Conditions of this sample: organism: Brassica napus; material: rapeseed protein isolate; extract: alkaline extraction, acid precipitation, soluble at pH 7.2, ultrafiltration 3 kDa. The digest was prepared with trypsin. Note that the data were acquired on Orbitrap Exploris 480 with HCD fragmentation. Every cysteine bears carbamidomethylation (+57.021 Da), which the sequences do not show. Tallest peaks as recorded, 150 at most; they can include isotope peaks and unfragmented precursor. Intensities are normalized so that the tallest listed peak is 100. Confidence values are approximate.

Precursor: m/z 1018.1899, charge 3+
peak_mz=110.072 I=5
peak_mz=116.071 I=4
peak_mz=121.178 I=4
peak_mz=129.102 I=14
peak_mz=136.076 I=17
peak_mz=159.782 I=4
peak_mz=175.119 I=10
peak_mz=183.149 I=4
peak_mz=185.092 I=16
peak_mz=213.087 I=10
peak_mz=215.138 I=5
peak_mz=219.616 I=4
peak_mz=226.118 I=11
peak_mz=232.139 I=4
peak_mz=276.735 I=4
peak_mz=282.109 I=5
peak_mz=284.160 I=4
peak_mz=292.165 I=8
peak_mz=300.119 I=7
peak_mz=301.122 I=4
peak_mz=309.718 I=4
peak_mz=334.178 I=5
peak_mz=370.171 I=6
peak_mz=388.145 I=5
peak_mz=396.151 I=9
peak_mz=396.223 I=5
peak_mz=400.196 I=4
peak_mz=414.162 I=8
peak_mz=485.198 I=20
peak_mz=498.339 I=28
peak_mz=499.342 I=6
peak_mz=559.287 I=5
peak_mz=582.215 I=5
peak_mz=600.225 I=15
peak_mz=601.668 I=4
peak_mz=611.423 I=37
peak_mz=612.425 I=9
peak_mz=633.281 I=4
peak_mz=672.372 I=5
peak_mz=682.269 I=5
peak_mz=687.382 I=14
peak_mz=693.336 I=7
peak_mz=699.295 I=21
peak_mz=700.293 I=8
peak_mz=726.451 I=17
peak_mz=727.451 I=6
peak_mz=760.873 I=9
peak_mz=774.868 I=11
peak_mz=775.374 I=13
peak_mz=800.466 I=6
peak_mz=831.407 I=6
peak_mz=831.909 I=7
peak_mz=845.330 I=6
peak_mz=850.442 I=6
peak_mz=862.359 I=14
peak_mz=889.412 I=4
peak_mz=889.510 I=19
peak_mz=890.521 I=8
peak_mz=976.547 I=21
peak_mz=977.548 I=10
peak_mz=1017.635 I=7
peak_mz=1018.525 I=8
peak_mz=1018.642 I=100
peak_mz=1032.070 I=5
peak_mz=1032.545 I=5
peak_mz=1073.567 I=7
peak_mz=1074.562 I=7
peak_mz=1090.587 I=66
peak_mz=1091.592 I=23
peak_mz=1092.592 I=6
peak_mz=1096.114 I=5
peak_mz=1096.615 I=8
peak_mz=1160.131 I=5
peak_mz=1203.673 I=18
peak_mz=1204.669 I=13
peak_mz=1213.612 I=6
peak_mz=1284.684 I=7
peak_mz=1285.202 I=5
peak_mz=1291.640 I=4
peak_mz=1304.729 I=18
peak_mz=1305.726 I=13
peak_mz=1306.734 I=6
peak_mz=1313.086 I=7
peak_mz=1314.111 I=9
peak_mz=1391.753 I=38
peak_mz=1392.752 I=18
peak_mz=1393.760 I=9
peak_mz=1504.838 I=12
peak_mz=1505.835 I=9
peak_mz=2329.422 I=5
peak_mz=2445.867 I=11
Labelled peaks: immonium Y = 136.076, y1+ = 175.119, a2+ = 185.092, b2+ = 213.087, internal-TL = 215.138, internal-PQ = 226.118, b3-H2O+ = 282.109, internal-YK = 292.165, b3+ = 300.119, internal-LGY = 334.178, internal-PSNA = 370.171, internal-SNAD = 388.145, b4-H2O+ = 396.151, internal-PQLG = 396.223, b4+ = 414.162, b5+ = 485.198, y4+ = 498.339, y4+ M+1 = 499.342, internal-PQLGY = 559.287, b6-H2O+ = 582.215, b6+ = 600.225, y5+ = 611.423, y5+ M+1 = 612.425, internal-PQLGYI = 672.372, b7-NH3+ = 682.269, b13++ = 693.336, b7+ = 699.295, b7+ M+1 = 700.293, y6+ = 726.451, y6+ M+1 = 727.451, b14++ = 774.868, b14++ M+1 = 775.374, b15++ = 831.407, b15++ M+1 = 831.909, b8-NH3+ = 845.330, b8+ = 862.359, y7+ = 889.510, y7+ M+1 = 890.521, y8+ = 976.547, y8+ M+1 = 977.548, y18++ = 1032.070, y9-NH3+ = 1073.567, y9-NH3+ M+1 = 1074.562, y9+ = 1090.587, y9+ M+1 = 1091.592, y9+ M+2 = 1092.592, y19++ = 1096.114, y19++ M+1 = 1096.615, y10+ = 1203.673, y10+ M+1 = 1204.669, y22++ = 1284.684, y11+ = 1304.729, y11+ M+1 = 1305.726, y11+ M+2 = 1306.734, y12+ = 1391.753, y12+ M+1 = 1392.752, y12+ M+2 = 1393.760, y13+ = 1504.838, y13+ M+1 = 1505.835
Peptide call: DPSNADVYKPQLGYISTLNSYDLPILR 99%
Modifications: none
Formula: C138H214N34O44
Mass error: -2.4 ppm
Share of listed intensity explained: 72%
Cleavages seen: 20 of 26
Peptide ends: one end was not made by the enzyme